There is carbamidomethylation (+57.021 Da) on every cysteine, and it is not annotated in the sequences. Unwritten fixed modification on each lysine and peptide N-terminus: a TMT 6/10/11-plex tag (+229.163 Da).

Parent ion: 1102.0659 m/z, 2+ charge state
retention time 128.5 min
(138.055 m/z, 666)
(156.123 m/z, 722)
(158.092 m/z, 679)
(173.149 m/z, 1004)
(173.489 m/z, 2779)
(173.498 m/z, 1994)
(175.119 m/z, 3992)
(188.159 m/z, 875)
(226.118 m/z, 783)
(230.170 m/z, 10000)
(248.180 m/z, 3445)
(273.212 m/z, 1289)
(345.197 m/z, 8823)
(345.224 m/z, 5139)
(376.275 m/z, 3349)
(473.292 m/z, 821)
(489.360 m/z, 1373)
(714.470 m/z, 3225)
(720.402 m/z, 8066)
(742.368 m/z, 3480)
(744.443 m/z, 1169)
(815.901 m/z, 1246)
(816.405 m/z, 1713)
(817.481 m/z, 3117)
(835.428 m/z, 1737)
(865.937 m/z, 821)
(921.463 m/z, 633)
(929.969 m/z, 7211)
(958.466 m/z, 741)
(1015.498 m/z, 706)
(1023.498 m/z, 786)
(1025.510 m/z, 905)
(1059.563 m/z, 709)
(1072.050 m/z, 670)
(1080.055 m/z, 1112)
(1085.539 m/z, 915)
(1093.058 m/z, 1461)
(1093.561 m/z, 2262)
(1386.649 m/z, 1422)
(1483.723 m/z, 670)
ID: N[Deamidated]KDTGTYEDFVEGLR
Reliability: 99%
Alternative assignments: n/a
Mods: deamidation on N1; Precursor mass error: -1.7 ppm; Explained intensity: 61%; Cleavages seen: 8 of 14; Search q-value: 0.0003; Neutral mass: 2202.117 Da; Residues the ladder does not order: K2-D3, T4-E8, V11-E12
Marked peaks:
* 158.092 = y1-NH3
* 175.119 = y1
* 230.170 = whole tag
* 345.197 = b1
* 345.224 = y3
* 473.292 = internal-KD
* 720.402 = y6
* 742.368 = b9(2+)
* 815.901 = b10(2+)
* 816.405 = b10(2+) M+1
* 817.481 = b3
* 835.428 = y7
* 958.466 = b13(2+)
* 1059.563 = b6-NH3
* 1093.058 = parent-H2O(2+)
* 1093.561 = parent-NH3(2+)
* 1386.649 = y12
* 1483.723 = b9

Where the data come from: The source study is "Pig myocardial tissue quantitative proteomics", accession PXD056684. Species sampled: Sus scrofa domesticus. Conditions of this sample: strain: Large White; material: myocardial tissue. Digestion enzyme: trypsin. Instrument and fragmentation method: Orbitrap Fusion, HCD.